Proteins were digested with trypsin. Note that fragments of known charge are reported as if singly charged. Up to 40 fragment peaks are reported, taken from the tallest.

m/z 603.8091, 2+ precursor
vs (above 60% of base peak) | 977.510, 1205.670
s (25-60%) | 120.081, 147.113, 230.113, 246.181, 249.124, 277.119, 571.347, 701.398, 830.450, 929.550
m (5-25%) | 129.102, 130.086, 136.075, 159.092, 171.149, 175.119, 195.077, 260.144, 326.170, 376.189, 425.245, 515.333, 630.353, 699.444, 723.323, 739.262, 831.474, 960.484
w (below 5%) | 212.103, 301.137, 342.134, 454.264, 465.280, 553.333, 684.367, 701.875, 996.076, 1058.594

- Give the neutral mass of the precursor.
  From (m/z − 1.00728) × 2 we get 1205.604 Da.

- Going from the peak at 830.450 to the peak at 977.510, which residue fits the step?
  Delta = 147.060; match: phenylalanine (F) (residue mass 147.068).

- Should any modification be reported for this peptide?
  Negative.

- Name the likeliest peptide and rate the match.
  TQFEADILNR
Confidence in the match: confident

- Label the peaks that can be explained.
  imm. F = 120.08; y1 = 175.12; b2-H2O = 212.10; b2 = 230.11; y4 = 515.33; y5 = 630.35; y6-NH3 = 684.37; y6 = 701.40; y7 = 830.45; y8-NH3 = 960.48; y8 = 977.51

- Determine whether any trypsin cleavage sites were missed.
  No missed sites.